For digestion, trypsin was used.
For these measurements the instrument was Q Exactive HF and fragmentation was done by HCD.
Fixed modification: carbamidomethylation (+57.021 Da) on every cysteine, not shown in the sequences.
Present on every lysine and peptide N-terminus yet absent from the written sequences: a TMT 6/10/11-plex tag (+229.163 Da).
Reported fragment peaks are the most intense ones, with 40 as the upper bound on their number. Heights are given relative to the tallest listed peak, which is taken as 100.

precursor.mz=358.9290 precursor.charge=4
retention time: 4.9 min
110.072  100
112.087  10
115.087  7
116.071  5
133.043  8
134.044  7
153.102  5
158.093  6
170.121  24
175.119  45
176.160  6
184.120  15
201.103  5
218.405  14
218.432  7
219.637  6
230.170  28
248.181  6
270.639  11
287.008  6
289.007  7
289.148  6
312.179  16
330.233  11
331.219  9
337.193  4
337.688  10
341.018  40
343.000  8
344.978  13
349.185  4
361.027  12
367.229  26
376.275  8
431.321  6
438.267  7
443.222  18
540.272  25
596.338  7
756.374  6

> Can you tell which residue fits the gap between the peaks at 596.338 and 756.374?
Observed difference: 160.036. Matching residue: cysteine (C) with carbamidomethylation. Residue mass: 160.031.

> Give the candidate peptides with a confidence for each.
HAASCHPMHR
Certainty: 0.99

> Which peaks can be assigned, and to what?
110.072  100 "H immonium"
112.087  10 "R-17 immonium"
115.087  7 "n/a"
116.071  5 "n/a"
133.043  8 "C(cam) immonium"
134.044  7 "n/a"
153.102  5 "n/a"
158.093  6 "y1-17"
170.121  24 "n/a"
175.119  45 "y1"
176.160  6 "n/a"
184.120  15 "b1^2"
201.103  5 "n/a"
218.405  14 "n/a"
218.432  7 "n/a"
219.637  6 "b2^2"
230.170  28 "intact tag"
248.181  6 "n/a"
270.639  11 "y4^2"
287.008  6 "n/a"
289.007  7 "n/a"
289.148  6 "n/a"
312.179  16 "y2"
330.233  11 "n/a"
331.219  9 "n/a"
337.193  4 "n/a"
337.688  10 "n/a"
341.018  40 "n/a"
343.000  8 "n/a"
344.978  13 "n/a"
349.185  4 "n/a"
361.027  12 "n/a"
367.229  26 "b1"
376.275  8 "n/a"
431.321  6 "n/a"
438.267  7 "b2"
443.222  18 "y3"
540.272  25 "y4"
596.338  7 "b4"
756.374  6 "b5"

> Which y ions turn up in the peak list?
y1, y2, y3 and y4.

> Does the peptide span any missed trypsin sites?
Zero missed sites.

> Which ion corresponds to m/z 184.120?
The annotation at m/z 184.120 is b1^2, which stands for the first residue (H), charge 2+.